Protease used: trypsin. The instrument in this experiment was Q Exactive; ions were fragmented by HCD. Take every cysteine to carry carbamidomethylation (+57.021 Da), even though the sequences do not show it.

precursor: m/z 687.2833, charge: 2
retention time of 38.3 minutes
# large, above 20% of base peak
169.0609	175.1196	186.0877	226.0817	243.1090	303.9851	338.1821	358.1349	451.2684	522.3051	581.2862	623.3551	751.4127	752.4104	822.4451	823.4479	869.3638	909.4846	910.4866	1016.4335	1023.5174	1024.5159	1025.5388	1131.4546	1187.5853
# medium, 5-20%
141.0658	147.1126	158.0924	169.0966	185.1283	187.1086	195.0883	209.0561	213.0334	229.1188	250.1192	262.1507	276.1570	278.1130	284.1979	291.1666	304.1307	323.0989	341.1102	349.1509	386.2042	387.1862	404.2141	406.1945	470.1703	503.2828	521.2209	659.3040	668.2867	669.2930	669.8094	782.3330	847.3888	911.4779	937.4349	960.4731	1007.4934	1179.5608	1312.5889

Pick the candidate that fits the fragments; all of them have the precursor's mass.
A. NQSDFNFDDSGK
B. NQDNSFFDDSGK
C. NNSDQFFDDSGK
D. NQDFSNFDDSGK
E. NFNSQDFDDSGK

It is D, NQDFSNFDDSGK. b and y ions matched: 8 for A, 9 for B, 5 for C, 11 for D and 5 for E.

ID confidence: 99%
Fragment ions:
147.1126 → y1
187.1086 → y2-17
226.0817 → b2-17
243.1090 → b2
291.1666 → y3
341.1102 → b3-17
358.1349 → b3
406.1945 → y4
521.2209 → y5
668.2867 → y6
782.3330 → y7
869.3638 → y8
1016.4335 → y9
1131.4546 → y10
Likely also present: ANYNSAQTALYR (2+), giving y1 175.1196, b2 186.0877, y2 338.1821, b3 349.1509, y3 451.2684, y4 522.3051, y5 623.3551, y6 751.4127, y7 822.4451, y8 909.4846, y9 1023.5174